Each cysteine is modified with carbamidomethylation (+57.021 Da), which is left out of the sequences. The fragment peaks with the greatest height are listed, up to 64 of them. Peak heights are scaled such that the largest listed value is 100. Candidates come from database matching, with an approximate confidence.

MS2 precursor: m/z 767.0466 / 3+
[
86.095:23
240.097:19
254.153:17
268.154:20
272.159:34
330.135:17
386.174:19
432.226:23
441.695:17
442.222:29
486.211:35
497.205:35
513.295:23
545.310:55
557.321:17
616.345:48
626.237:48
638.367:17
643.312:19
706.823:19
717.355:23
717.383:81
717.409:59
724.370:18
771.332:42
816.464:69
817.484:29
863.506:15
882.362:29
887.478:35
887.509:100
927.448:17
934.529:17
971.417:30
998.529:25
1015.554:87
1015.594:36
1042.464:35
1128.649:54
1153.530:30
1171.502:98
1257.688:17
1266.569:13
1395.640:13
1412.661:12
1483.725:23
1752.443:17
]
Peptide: QEQQEQEAAELQAVTAIAEGR
Confidence: near certain, 99%
Modifications: none
Precursor mass error: +4.0 ppm
Intensity explained: 64%
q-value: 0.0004
Organism: Escherichia coli
Order not shown by the fragments: E2-Q3, Q4-Q6, E7-A8, A18-R21
What each peak is:
- 887.509: y9
- 1171.502: b10
- 1015.554: y10
- 717.383: y7
- 816.464: y8
- 545.310: y5
- 1128.649: y11
- 616.345: y6
- 626.237: b5-NH3
- 771.332: b6
- 497.205: b4-NH3
- 1042.464: b9
- 971.417: b8
- 882.362: b7-H2O
- 998.529: y10-NH3
- 86.095: imm(L/I)
- 432.226: y4
- 240.097: b2-H2O
- 386.174: b3
- 724.370: y20(3+)
- 1257.688: y12
- 1266.569: b11-H2O
- 1395.640: b12-NH3
- 1412.661: b12

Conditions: The sample derives from Escherichia coli. Recorded for this sample: extract: phosphopeptide enrichment. Digestion: trypsin. The instrument in this experiment was TripleTOF 5600.